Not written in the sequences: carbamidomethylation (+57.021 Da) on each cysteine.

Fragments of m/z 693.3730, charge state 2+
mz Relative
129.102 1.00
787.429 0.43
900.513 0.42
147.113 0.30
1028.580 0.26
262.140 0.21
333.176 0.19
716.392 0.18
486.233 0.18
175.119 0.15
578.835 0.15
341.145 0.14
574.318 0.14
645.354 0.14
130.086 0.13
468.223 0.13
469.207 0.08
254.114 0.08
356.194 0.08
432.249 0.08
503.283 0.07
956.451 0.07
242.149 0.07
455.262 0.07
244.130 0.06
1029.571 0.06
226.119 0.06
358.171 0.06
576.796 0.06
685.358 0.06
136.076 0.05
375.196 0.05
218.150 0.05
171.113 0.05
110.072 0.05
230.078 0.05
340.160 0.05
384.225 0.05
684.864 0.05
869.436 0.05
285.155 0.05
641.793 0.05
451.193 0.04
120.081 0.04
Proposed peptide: NDKQLAAAAAVADK
Chance of being right: 99%
PTMs: none
Molecular formula: C58H100N18O21
Monoisotopic mass: 1384.7310 Da
Backbone bonds with an ion: 12 of 13
From protein: DEAD-box ATP-dependent RNA helicase RhpA (CCNA_00878, A0A0H3C5T6)
Neutral mass: 1384.731 Da
Peak identities:
147.11	y1+
262.14	y2+
333.18	y3+
432.25	y4+
503.28	y5+
574.32	y6+
645.35	y7+
716.39	y8+
787.43	y9+
900.51	y10+
1028.58	y11+
578.84	y12++
230.08	b2+
358.17	b3+
486.23	b4+
129.10	y1-H2O+
130.09	y1-NH3+
244.13	y2-H2O+
340.16	b3-H2O+
341.15	b3-NH3+
468.22	b4-H2O+
469.21	b4-NH3+
684.86	prec-NH3++
171.11	int(AV)
242.15	int(QL)
285.16	int(AAAA)
384.23	int(QLAA)

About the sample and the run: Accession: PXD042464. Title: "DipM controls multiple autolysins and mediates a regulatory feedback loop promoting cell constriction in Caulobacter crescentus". The sample comes from Caulobacter vibrioides. Experimental condition: strain: NA1000 derivative; material: cells; extract: anti-FLAG co-immunoprecipitation after formaldehyde crosslinking. The digestion used trypsin. Instrument: Q Exactive Plus (fragmentation by HCD).